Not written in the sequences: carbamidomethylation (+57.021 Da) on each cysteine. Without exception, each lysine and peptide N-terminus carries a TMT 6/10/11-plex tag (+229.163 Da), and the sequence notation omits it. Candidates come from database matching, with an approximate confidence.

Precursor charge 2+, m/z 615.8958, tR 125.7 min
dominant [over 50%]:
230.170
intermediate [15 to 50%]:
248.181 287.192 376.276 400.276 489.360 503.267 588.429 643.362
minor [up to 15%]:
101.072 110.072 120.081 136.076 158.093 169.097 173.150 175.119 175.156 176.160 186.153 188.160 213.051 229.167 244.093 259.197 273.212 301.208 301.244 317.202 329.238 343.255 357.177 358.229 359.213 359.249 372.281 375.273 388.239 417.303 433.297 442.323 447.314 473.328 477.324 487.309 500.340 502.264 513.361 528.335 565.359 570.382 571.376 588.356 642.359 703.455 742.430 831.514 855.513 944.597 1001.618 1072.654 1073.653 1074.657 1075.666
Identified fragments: 376.276 = y1+; 489.360 = y2+; 588.429 = y3+; 703.455 = y4+; 831.514 = y5+; 944.597 = y6+; 287.192 = b1+; 400.276 = b2+; 528.335 = b3+; 643.362 = b4+; 742.430 = b5+; 855.513 = b6+; 359.249 = y1-NH3+; 259.197 = a1+; 372.281 = a2+; 500.340 = a3+; 244.093 = int. QD; 357.177 = int. LQD; 101.072 = Imm-Q; 230.170 = whole tag
Hits:
1. GLQDVLK | 0.98
PTMs: only the fixed ones; Molecular formula: C50[13C]8H101N11[15N]2O15; Calculated monoisotopic mass: 1229.7749 Da; Mass error: +1.7 ppm; Explained intensity: 62%; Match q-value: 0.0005

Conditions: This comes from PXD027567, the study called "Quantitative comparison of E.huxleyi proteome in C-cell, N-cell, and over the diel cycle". The sample under study is from Emiliania huxleyi. Enzymatic digestion was performed using trypsin. Which instrument and fragmentation? Q Exactive HF and HCD.